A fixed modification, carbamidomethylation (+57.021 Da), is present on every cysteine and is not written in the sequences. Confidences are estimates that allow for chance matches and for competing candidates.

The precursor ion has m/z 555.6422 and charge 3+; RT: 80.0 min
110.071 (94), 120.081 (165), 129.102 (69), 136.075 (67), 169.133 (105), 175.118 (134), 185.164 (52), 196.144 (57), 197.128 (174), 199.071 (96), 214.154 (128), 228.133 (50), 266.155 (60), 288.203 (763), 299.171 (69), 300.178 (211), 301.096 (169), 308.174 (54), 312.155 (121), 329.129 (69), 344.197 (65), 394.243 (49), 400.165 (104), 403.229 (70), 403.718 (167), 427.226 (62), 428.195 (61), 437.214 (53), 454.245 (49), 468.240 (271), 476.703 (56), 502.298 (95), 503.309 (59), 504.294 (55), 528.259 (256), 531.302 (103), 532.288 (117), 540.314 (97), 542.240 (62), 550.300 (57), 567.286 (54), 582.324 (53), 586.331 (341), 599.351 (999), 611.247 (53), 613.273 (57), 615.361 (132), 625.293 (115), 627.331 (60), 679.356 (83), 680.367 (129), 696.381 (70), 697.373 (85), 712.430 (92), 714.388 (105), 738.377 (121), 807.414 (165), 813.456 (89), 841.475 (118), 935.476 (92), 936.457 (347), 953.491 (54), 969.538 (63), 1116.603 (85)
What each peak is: 110.071 [immonium H]; 120.081 [immonium F]; 169.133 [internal PV-CO]; 175.118 [y_1]; 197.128 [internal PV]; 214.154 [a_2]; 266.155 [b_5-H2O^2]; 288.203 [y_2]; 300.178 [y_5^2]; 308.174 [internal VAH]; 312.155 [internal PVD]; 394.243 [b_4-H2O]; 403.229 [y_3]; 403.718 [b_7-H2O^2]; 468.240 [b_8-H2O^2]; 502.298 [y_4]; 531.302 [b_5-H2O]; 532.288 [b_5-NH3]; 599.351 [y_5]; 627.331 [y_10^2]; 679.356 [b_6-NH3]; 696.381 [b_6]; 712.430 [y_6]; 807.414 [b_7-NH3]; 841.475 [y_7]; 935.476 [b_8-H2O]; 936.457 [b_8-NH3]; 953.491 [b_8]; 969.538 [y_8]; 1116.603 [y_9]
Leading candidate: QLVAHFQEIPVDLR
Confidence: 0.99
PTMs: none
Monoisotopic mass: 1663.9046 Da
Matched intensity: 62%
Bond coverage: 10 of 13
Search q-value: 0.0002
Neutral mass: 1663.905 Da
Residues whose order the peaks leave open: Q1-A4

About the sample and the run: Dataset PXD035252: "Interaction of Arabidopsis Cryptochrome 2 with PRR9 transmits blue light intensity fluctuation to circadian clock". Organism: Arabidopsis thaliana. Recorded for this sample: genotype: PRR9:PRR9-GFP transgenic; material: seedlings; treatment: blue light 40 µmol m-2 s-1; time: 5 h blue light from ZT0 (ZT5); medium: MS medium with 3% sucrose; extract: GFP-Trap immunoprecipitation of PRR9-GFP, on-bead trypsin digest. Enzyme used for proteolysis: trypsin. The spectra come from Orbitrap Fusion Lumos, and fragmentation was by HCD.